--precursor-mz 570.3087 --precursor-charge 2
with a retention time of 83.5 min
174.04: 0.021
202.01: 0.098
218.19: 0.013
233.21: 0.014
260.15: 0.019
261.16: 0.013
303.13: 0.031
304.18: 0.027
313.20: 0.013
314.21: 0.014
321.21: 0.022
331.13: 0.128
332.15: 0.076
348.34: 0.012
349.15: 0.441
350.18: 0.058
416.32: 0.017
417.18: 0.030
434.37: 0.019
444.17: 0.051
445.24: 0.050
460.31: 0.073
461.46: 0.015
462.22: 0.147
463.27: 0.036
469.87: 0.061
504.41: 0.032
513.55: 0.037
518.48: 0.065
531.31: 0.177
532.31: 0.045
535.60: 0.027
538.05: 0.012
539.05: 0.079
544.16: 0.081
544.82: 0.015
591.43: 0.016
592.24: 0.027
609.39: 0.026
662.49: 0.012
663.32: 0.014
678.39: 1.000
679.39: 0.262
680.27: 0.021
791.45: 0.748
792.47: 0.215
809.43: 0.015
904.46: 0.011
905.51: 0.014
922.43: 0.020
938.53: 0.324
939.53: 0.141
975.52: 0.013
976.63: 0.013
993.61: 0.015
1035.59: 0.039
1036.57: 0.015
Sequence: NSFIFAEIAK
Conf.: 0.99
Mods: none
Precursor mass error: +0.5 ppm
Share of listed intensity explained: 83%
Protein match: Trigger factor (tig, Q601G9)
Residues: 360-369
Organism: Mesomycoplasma hyopneumoniae
Observed mass: 1138.603 Da
Peak annotations:
174.04: 0.021 "a2"
202.01: 0.098 "b2"
218.19: 0.013 "y2"
233.21: 0.014 "n/a"
260.15: 0.019 "n/a"
261.16: 0.013 "n/a"
303.13: 0.031 "n/a"
304.18: 0.027 "n/a"
313.20: 0.013 "n/a"
314.21: 0.014 "n/a"
321.21: 0.022 "a3"
331.13: 0.128 "b3-H2O or y3"
332.15: 0.076 "n/a"
348.34: 0.012 "n/a"
349.15: 0.441 "b3"
350.18: 0.058 "b3 isotope"
416.32: 0.017 "n/a"
417.18: 0.030 "n/a"
434.37: 0.019 "n/a"
444.17: 0.051 "b4-H2O"
445.24: 0.050 "n/a"
460.31: 0.073 "y4"
461.46: 0.015 "y4 isotope"
462.22: 0.147 "b4"
463.27: 0.036 "b4 isotope"
469.87: 0.061 "y8(2+)"
504.41: 0.032 "y9-H2O(2+)"
513.55: 0.037 "n/a"
518.48: 0.065 "n/a"
531.31: 0.177 "y5"
532.31: 0.045 "y5 isotope"
535.60: 0.027 "n/a"
538.05: 0.012 "n/a"
539.05: 0.079 "n/a"
544.16: 0.081 "n/a"
544.82: 0.015 "n/a"
591.43: 0.016 "n/a"
592.24: 0.027 "b5-NH3"
609.39: 0.026 "b5"
662.49: 0.012 "n/a"
663.32: 0.014 "n/a"
678.39: 1.000 "y6"
679.39: 0.262 "y6 isotope"
680.27: 0.021 "n/a"
791.45: 0.748 "y7"
792.47: 0.215 "y7 isotope"
809.43: 0.015 "n/a"
904.46: 0.011 "n/a"
905.51: 0.014 "n/a"
922.43: 0.020 "b8"
938.53: 0.324 "y8"
939.53: 0.141 "y8 isotope"
975.52: 0.013 "n/a"
976.63: 0.013 "n/a"
993.61: 0.015 "n/a"
1035.59: 0.039 "n/a"
1036.57: 0.015 "n/a"

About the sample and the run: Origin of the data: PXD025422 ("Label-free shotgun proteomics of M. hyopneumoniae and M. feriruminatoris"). The study covers Mesomycoplasma hyopneumoniae 232 and Mycoplasma feriruminatoris. Digestion was done with trypsin. Mass spectrometer: LTQ Orbitrap Velos. Fragmentation method: CID. Fragment masses are of low resolution, good to about 0.5 m/z.